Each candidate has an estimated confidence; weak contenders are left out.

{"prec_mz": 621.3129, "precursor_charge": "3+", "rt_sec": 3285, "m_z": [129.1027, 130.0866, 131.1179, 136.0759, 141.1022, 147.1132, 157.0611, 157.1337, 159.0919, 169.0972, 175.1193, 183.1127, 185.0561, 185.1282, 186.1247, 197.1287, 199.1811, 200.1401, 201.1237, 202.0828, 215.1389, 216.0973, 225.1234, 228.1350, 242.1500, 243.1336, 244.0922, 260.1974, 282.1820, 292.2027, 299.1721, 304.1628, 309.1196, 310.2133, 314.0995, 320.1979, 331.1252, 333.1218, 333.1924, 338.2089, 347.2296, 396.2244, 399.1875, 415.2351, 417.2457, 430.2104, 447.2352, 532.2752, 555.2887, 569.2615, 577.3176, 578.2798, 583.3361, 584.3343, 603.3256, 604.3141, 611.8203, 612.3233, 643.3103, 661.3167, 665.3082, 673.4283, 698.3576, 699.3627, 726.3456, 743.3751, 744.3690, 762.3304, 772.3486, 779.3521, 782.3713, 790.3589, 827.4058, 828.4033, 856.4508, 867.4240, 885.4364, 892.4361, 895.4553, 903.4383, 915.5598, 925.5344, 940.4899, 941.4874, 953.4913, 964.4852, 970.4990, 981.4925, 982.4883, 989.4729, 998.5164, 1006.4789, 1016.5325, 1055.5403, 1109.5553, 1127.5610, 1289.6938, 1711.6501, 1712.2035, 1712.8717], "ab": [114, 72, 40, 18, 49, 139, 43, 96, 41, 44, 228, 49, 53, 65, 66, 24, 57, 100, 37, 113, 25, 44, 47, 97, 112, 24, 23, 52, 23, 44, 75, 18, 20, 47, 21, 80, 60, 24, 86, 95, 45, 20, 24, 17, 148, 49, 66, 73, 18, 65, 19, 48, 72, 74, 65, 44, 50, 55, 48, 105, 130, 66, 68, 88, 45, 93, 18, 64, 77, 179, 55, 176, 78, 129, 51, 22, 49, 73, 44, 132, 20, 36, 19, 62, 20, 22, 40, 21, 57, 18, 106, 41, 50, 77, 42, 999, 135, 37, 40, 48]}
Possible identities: {"SNELK(+57.02)NINLNSMNWK": "favoured, 70%"}
Observed mass: 1860.917 Da
Fragment assignments: 129.1027 -> y1-H2O; 130.0866 -> y1-NH3; 147.1132 -> y1; 159.0919 -> W immonium; 185.0561 -> b2-NH3; 202.0828 -> b2; 314.0995 -> b3-NH3; 331.1252 -> b3; 333.1218 -> NSM internal; 333.1924 -> y2; 430.2104 -> y3-NH3; 447.2352 -> y3; 578.2798 -> y4; 665.3082 -> y5; 726.3456 -> b6-NH3; 743.3751 -> b6; 762.3304 -> y6-NH3; 779.3521 -> y6; 856.4508 -> b7; 892.4361 -> y7; 970.4990 -> b8; 1006.4789 -> y8

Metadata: The sample material stems from Drosophila melanogaster. Recorded for this sample: material: flight muscle. Digest: trypsin. Acquired on Q Exactive HF with HCD.